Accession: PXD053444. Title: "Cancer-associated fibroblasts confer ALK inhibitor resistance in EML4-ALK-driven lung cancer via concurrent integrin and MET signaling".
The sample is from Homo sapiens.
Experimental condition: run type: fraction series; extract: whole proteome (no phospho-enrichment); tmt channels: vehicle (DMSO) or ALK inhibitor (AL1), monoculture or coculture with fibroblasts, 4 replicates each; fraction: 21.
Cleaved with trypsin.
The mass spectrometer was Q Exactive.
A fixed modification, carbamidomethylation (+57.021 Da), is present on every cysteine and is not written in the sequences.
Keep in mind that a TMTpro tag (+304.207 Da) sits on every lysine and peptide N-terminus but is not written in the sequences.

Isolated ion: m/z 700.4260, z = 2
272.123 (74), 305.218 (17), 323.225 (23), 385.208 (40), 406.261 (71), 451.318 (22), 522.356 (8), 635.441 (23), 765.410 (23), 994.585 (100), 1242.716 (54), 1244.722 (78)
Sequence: TPFDLAK (prob. 95%)
PTMs: only the fixed ones
Elemental formula: C53[13C]14H108N10[15N]4O17
Calculated monoisotopic mass: 1398.8368 Da
Bonds covered: 4 of 6
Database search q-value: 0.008
Protein match: Activating signal cointegrator 1 (TRIP4, Q15650)
Location: 129-135
Precursor neutral mass: 1398.837 Da
Peak labels:
272.123 74 unassigned
305.218 17 unassigned
323.225 23 unassigned
385.208 40 unassigned
406.261 71 b1
451.318 22 y1
522.356 8 y2
635.441 23 y3
765.410 23 b4
994.585 100 y6
1242.716 54 unassigned
1244.722 78 unassigned